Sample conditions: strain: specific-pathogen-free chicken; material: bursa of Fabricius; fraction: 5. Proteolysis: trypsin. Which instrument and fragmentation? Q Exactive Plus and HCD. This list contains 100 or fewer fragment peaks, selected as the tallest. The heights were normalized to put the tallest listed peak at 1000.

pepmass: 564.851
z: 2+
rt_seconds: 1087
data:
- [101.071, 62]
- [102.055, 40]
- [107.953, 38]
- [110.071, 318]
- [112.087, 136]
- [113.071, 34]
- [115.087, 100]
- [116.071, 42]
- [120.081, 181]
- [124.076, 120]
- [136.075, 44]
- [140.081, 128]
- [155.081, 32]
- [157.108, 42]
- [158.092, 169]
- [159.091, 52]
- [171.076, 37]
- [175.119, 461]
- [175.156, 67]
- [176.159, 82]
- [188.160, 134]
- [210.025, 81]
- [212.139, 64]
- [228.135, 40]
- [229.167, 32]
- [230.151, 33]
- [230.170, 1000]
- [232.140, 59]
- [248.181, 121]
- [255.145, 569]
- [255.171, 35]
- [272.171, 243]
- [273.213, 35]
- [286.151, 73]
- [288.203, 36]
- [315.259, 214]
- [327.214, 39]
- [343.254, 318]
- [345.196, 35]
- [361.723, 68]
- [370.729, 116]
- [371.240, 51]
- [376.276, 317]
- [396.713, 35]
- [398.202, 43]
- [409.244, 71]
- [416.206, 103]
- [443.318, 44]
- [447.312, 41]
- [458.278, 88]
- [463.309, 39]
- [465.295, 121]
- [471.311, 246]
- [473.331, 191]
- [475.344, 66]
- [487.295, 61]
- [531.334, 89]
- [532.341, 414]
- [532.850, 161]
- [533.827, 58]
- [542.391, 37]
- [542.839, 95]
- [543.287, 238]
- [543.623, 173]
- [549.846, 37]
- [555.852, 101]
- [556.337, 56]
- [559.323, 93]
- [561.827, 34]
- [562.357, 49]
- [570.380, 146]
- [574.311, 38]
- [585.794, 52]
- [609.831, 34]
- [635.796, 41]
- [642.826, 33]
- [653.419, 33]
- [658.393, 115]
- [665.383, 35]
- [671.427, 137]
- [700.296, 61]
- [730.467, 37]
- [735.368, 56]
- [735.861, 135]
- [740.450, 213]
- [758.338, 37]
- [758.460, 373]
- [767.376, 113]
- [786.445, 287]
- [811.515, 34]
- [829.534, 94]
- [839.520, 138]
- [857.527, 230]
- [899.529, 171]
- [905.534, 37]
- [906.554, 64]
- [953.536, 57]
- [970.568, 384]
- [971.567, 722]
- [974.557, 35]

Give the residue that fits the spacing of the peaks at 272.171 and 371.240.
Difference 99.069, in line with valine (V) (residue mass 99.068).

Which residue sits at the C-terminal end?
It is arginine (R).

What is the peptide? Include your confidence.
[TMT6plex]-LQVTSVPR, secure

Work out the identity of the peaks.
y(1) at 175.119; y(2) at 272.171; y(3) at 371.240; y(5) at 559.323; y(6) at 658.393; y(7) at 786.445; b(1) at 343.254; b(2) at 471.311; b(3) at 570.380; b(4) at 671.427; b(5) at 758.460; b(6) at 857.527; y(1)-H2O at 157.108; y(1)-NH3 at 158.092; y(2)-NH3 at 255.145; b(4)-H2O at 653.419; b(5)-H2O at 740.450; b(6)-H2O at 839.520; a(1) at 315.259; a(2) at 443.318; a(3) at 542.391; a(5) at 730.467; a(6) at 829.534; p-NH3^2 at 556.337; imm(Q) at 101.071; imm(R-NH3) at 112.087; cleaved tag at 230.170

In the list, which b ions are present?
b1, b2, b3, b4, b5 and b6.